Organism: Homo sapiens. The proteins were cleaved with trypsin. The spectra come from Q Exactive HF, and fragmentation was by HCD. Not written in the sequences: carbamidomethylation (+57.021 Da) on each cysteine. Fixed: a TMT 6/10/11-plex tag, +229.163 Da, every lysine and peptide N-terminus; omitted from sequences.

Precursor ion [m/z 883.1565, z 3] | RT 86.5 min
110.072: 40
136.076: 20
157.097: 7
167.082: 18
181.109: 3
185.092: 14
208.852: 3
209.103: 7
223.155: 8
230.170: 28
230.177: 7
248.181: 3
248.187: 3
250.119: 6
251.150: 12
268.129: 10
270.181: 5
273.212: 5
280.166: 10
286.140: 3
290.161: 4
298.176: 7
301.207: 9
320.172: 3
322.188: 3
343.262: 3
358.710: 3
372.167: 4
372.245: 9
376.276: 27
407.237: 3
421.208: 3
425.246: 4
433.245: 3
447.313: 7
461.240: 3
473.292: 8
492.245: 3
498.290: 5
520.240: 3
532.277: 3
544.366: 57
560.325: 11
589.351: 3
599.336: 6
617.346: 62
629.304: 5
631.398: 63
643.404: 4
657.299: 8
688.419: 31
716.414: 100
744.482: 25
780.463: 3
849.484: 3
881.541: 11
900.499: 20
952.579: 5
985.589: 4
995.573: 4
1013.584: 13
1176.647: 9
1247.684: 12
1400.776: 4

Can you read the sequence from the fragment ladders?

A neutral mass of 2646.448 Da follows from the precursor at m/z 883.1565 with charge 3+.

The y ions, taken from the C-terminus, build up from water plus a proton (19.018):
y1 376.276: +357.258 = K(+229.16)
y2 447.313: +71.037 = A
y3 544.366: +97.053 = P
y4 631.398: +87.032 = S
y5 744.482: +113.084 = L/I
y6 881.541: +137.059 = H
y7 952.579: +71.038 = A
y? 1400.776: +448.197 = unidentified residues
MH+ minus the last y ion: 1246.68 = unidentified residues

b series from the N-terminal end, starting value H+ (1.007):
b1 301.207: +300.200 = A with the terminal +229.16
b2 372.245: +71.038 = A
b3 473.292: +101.047 = T
b4 560.325: +87.033 = S
b5 617.346: +57.021 = G
b6 716.414: +99.068 = V
b8 900.499: +184.085 = a gap that may be P + S (this step gives no order)
b9 1013.584: +113.085 = L/I
b10 1176.647: +163.063 = Y
b11 1247.684: +71.037 = A

Result: AATSGV[184.085]LYA[448.197]AHLSPAK, incomplete where a mass is shown. L = Leu or Ile.

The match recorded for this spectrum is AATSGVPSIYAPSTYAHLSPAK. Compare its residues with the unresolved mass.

184.085 Da is PS, whose residues add up to 184.085.
448.197 Da is PSTY, whose residues add up to 448.196.
The peptide's calculated mass is 2646.442 Da.

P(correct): 0.99
Fragment ions: b6 = 716.414 | y4 = 631.398 | b5 = 617.346 | y3 = 544.366 | imm H = 110.072 | a6 = 688.419 | tag ion = 230.170 | y1 = 376.276 | y5 = 744.482 | imm Y = 136.076 | b8 = 900.499 | int(PS-H2O) = 167.082 | int(PS) = 185.092 | b9 = 1013.584 | b11 = 1247.684 | int(HL) = 251.150 | y6 = 881.541 | b4 = 560.325 | int(PSI-H2O) = 280.166 | int(PST-H2O) = 268.129 | b2 = 372.245 | b1 = 301.207 | b10 = 1176.647 | int(HL-CO) = 223.155 | int(PSTYAH) = 657.299 | b3 = 473.292 | int(AH) = 209.103 | int(GV) = 157.097 | y2 = 447.313 | int(PSI) = 298.176 | b5-H2O = 599.336 | y7 = 952.579 | a1 = 273.212 | b9-H2O = 995.573 | y11 = 1400.776 | a9 = 985.589 | int(YAH) = 372.167 | int(PSTYA) = 520.240 | int(AHL) = 322.188 | int(PST) = 286.140 | int(PSIY) = 461.240 | a5 = 589.351 | int(AH-CO) = 181.109 | int(PSIYA) = 532.277